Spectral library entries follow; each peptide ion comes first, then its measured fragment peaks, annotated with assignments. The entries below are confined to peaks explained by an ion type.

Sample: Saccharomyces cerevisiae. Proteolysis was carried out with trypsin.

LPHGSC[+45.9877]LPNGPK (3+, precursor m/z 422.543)
110.072 0.313 <Imm-H>;
129.103 0.468 <y1-H2O>;
130.087 0.176 <y1-NH3>;
147.114 0.280 <y1>;
183.150 0.432 <a2>;
211.146 0.091 <b2>;
226.155 0.068 <y2-H2O>;
244.167 0.094 <y2>;
256.646 0.217 <y5 2+>;
301.189 0.247 <y3>;
398.204 0.109 <y4-NH3>;
415.230 0.223 <y4>;
495.256 0.140 <y5-NH3>;
512.285 1.000 <y5>;
613.264 0.079 <a6>;
623.244 0.106 <b6-H2O>;
641.255 0.338 <b6>
Estimated confidence: 99%

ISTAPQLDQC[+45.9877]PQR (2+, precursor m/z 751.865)
173.130 0.047 <a2>;
175.120 0.059 <y1>;
183.113 0.043 <b2-H2O>;
201.124 0.083 <b2>;
226.120 0.174 <PQ internal>;
284.162 0.309 <b3-H2O>;
302.173 0.060 <b3>;
339.205 0.046 <PQL internal>;
355.200 0.110 <b4-H2O>;
400.232 0.111 <y3>;
454.233 0.047 <PQLD internal>;
549.230 0.082 <y4>;
557.248 0.082 <y9-NH3 2+>;
565.760 0.521 <y9 2+>;
601.281 0.043 <y10 2+>;
677.290 0.180 <y5>;
792.315 0.208 <y6>;
905.401 0.268 <y7>;
1033.457 0.121 <y8>;
1113.497 0.044 <y9-NH3>;
1130.512 1.000 <y9>;
1201.552 0.085 <y10>;
1302.608 0.046 <y11>
Estimated confidence: 90%

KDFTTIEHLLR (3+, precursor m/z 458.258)
102.055 0.143 <Imm-E>;
110.072 1.000 <Imm-H>;
120.081 0.556 <Imm-F>;
158.094 0.111 <y1-NH3>;
175.120 0.367 <y1>;
227.104 0.083 <b2-NH3>;
269.678 0.137 <y4 2+>;
288.204 0.111 <y2>;
401.290 0.243 <y3>;
441.266 0.081 <y7 2+>;
452.588 0.133 <precursor-NH3 3+>;
491.792 0.106 <y8 2+>;
538.349 0.320 <y4>;
593.292 0.077 <b5>;
622.840 0.084 <y10 2+>;
667.391 0.401 <y5>;
780.478 0.205 <y6>;
881.525 0.221 <y7>;
982.567 0.166 <y8>
Estimated confidence: 99%

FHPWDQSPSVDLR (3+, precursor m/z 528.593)
101.071 0.532 <Imm-Q>;
110.072 0.331 <Imm-H>;
120.081 0.388 <Imm-F>;
159.093 0.272 <Imm-W>;
175.120 0.219 <y1>;
257.142 0.124 <a2>;
285.136 0.472 <b2>;
288.205 0.773 <y2>;
343.697 0.357 <y6 2+>;
399.168 0.226 <PWD internal>;
589.334 0.446 <y5>;
683.294 0.195 <b5>;
686.386 1.000 <y6>;
773.417 0.122 <y7>;
811.351 0.161 <b6>;
901.473 0.137 <y8>
Estimated confidence: 99%